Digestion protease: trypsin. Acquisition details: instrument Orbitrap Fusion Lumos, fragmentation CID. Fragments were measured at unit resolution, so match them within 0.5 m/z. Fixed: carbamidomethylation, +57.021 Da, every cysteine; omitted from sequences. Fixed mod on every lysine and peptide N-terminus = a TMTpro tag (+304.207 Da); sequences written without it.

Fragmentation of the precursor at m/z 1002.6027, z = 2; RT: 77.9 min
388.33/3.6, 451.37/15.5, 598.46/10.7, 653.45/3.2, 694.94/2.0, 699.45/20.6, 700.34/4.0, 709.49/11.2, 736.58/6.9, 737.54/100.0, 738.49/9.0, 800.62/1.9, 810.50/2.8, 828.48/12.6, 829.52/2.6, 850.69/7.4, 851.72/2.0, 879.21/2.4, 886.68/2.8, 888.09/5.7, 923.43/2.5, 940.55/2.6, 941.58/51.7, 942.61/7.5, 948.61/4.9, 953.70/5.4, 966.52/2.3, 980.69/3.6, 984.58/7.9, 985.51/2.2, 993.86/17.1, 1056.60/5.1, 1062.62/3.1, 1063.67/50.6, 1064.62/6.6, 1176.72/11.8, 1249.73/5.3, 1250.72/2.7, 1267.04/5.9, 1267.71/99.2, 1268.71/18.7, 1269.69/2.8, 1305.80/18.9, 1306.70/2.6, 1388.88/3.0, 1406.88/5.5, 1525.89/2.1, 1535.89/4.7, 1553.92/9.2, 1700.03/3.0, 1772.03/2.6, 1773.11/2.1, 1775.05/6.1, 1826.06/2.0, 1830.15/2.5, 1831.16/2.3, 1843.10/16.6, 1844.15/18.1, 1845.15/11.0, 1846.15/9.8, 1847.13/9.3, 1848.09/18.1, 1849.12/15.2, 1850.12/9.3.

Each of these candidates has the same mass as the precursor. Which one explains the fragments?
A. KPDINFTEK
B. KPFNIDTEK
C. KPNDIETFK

KPNDIETFK, option C. Matches (b and y ions) = 8 for A, 4 for B and 15 for C.

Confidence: 0.99
Assignments:
mz,ion
451.37,y1
598.46,y2
653.45,b6²⁺
699.45,y3
700.34,y3+i
709.49,a1
737.54,b1
738.49,b1+i
810.50,y4-H2O
828.48,y4
829.52,y4+i
941.58,y5
942.61,y5+i
948.61,b3
993.86,p-H2O²⁺
1056.60,y6
1063.67,b4
1064.62,b4+i
1176.72,b5
1249.73,y8-H2O
1267.71,y8
1268.71,y8+i
1305.80,b6
1306.70,b6+i
1388.88,b7-H2O
1406.88,b7
1525.89,a8
1535.89,b8-H2O
1553.92,b8